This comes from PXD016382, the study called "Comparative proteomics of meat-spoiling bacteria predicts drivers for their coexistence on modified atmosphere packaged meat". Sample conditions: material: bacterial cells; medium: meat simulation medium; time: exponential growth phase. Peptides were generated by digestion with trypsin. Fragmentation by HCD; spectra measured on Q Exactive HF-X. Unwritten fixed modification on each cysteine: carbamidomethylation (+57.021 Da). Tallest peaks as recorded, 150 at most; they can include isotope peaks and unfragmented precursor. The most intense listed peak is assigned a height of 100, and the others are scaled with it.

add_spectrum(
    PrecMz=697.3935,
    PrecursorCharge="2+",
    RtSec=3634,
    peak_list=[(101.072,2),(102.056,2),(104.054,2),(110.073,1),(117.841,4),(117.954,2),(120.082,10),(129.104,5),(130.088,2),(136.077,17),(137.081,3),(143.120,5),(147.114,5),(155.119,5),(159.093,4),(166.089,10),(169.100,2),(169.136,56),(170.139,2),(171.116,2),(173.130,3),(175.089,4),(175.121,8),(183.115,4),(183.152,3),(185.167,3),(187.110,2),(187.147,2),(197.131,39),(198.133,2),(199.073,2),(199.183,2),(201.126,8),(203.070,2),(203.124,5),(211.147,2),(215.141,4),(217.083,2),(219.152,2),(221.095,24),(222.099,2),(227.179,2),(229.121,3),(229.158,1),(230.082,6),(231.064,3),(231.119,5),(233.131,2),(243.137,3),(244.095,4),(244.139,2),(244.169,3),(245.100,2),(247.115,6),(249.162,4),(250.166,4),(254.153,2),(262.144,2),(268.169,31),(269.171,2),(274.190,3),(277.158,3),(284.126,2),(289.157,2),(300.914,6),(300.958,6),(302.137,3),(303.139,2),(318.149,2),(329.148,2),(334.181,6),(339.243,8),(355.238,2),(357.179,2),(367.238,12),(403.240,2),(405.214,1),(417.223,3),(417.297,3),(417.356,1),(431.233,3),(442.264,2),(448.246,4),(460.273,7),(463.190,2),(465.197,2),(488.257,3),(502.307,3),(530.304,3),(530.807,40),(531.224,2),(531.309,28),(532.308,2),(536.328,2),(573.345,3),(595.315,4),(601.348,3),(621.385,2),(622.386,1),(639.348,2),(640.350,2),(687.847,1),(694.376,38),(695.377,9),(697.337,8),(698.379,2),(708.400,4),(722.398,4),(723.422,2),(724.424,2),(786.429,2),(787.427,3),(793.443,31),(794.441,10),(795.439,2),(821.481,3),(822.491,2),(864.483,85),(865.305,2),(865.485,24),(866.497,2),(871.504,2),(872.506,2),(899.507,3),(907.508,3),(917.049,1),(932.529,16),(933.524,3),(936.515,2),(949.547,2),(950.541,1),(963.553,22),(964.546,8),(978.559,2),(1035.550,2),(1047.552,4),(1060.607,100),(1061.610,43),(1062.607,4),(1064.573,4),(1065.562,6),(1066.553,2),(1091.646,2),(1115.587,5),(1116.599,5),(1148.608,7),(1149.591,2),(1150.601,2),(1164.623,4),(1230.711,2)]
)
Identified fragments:
y9 1060.607
y7 864.483
internal-PV-CO 169.136
y9 iso1 1061.610
y9++ 530.807
internal-PV 197.131
y5 694.376
internal-GIP 268.169
y6 793.443
y9++ iso1 531.309
b2 221.095
y7 iso1 865.485
y8 963.553
imm Y 136.077
internal-GIPV 367.238
y6 iso1 794.441
y5 iso1 695.377
y1 175.121
y3 460.273
b3 334.181
internal-GI-CO 143.120
y9 iso2 1062.607
imm W 159.093
b4 431.233
b5 530.304
y2 274.190
imm Y iso1 137.081
b6 601.348
internal-IP-CO 183.152
a5 502.307
a6 573.345
internal-PV-CO iso1 170.139
a4 403.240
y6 iso2 795.439
internal-GI 171.116
internal-IP 211.147
internal-PV iso1 198.133
y11 1230.711
b2 iso1 222.099
internal-GIP iso1 269.171
y3-H2O 442.264
Proposed peptides:
  YGIPVAVYAWVR [99%]
Calculated monoisotopic mass: 1392.7554 Da | Bond coverage: 10 of 11 | Source protein: GH25 family lysozyme (RAK27_16715, A0AAW9JUR5) | Residues: 53-64 | Precursor neutral mass: 1392.772 Da | Order not shown by the fragments: Y8-A9